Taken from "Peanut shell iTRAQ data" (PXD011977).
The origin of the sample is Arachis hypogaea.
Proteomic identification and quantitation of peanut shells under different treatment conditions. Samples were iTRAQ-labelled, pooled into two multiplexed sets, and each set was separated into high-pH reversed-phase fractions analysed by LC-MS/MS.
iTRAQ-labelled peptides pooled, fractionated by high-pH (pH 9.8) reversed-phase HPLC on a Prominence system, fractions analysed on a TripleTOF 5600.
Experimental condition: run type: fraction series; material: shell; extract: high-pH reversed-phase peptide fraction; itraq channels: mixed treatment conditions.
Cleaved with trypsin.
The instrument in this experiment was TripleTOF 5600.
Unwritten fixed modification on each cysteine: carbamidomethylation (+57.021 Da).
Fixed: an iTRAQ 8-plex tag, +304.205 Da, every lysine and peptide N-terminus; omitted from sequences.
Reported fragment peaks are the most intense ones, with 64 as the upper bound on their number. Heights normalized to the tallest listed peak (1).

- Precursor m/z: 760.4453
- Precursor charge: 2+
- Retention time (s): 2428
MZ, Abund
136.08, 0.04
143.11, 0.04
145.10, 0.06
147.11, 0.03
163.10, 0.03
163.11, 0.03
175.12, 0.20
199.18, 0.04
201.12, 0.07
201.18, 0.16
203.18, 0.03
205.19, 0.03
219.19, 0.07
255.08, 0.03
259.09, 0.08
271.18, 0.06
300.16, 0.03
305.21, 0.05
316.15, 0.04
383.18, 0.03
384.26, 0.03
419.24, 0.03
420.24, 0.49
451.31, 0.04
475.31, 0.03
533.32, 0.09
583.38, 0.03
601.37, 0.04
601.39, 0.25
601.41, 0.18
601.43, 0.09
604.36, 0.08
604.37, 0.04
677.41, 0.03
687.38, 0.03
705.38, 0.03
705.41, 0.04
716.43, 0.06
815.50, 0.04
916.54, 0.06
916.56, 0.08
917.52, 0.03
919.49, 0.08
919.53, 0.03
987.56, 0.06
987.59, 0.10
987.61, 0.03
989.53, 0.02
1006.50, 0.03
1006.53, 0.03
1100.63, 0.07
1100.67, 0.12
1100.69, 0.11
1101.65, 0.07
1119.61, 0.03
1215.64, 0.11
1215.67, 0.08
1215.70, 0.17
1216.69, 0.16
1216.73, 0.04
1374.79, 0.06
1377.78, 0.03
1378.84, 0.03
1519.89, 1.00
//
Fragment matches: 175.12 = y1, 271.18 = y2-NH3, 305.21 = whole tag, 316.15 = internal TVD, 384.26 = y3-NH3, 420.24 = b1, 533.32 = b2, 583.38 = y5-H2O, 601.41 = y5, 604.36 = b3, 677.41 = a4, 687.38 = b4-H2O, 705.41 = b4, 716.43 = y6, 815.50 = y7, 916.54 = y8, 919.49 = b6, 987.59 = y9, 1006.53 = b7, 1100.67 = y10, 1119.61 = b8, 1519.89 = p
Rank 1: DLATVDSILLR
Reliability: 99%
PTMs: only the fixed ones
Precursor error: -10.8 ppm
Measured neutral mass: 1518.876 Da
Order taken from the database: none